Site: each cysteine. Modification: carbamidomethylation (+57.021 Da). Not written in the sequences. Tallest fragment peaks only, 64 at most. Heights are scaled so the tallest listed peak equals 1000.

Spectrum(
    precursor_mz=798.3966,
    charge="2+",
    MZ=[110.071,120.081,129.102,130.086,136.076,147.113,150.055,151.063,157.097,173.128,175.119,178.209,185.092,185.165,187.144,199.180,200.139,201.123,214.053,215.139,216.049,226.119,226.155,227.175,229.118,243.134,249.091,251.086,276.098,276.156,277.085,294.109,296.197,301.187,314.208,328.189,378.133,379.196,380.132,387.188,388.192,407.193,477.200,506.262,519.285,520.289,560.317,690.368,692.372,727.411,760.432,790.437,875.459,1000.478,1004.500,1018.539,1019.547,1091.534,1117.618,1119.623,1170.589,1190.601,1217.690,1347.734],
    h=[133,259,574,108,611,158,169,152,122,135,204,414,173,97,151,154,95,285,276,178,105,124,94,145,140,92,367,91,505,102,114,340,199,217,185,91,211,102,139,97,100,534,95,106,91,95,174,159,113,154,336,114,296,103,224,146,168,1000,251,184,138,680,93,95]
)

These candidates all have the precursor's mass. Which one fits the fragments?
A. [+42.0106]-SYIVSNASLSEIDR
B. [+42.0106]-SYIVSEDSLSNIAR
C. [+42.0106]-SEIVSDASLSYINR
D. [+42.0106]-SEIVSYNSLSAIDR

Answer: B ([+42.0106]-SYIVSEDSLSNIAR). Matched b and y fragment ions: 4 for A, 7 for B, 1 for C and 2 for D.

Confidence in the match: 99%
Identified fragments: 175.119 = y1; 560.317 = y5; 760.432 = y7; 875.459 = y8; 1004.500 = y9; 1091.534 = y10; 1190.601 = y11; 136.076 = imm Y